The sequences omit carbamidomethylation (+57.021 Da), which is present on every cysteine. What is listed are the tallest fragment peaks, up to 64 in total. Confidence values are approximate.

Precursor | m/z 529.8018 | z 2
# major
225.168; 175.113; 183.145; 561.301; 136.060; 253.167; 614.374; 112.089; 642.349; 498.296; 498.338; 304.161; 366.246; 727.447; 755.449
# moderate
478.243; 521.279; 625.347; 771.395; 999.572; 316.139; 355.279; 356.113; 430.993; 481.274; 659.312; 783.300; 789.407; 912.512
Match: RLIDGSIER (very likely, 95%)
Elemental formula: C44H79N15O15 | Theoretical neutral mass: 1057.5880 Da | Mass error: +1.0 ppm | Explained intensity: 42% | Bonds covered: 4 of 8 | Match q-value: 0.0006 | Measured neutral mass: 1057.589 Da
Interpreted peaks: 253.167 = b_2-NH3, 304.161 = y_2, 355.279 = a_3, 366.246 = b_3-NH3, 481.274 = b_4-NH3, 498.296 = b_4, 521.279 = parent-NH3^2, 561.301 = y_5, 642.349 = b_6, 659.312 = y_6-NH3, 727.447 = a_7, 755.449 = b_7, 771.395 = y_7-H2O, 789.407 = y_7

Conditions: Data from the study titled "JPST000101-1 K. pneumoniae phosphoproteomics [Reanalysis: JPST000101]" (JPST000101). Origin (species): Klebsiella pneumoniae. Experimental condition: extract: phosphopeptide enrichment. Protease for the digest: trypsin. Instrument of acquisition: TripleTOF 5600.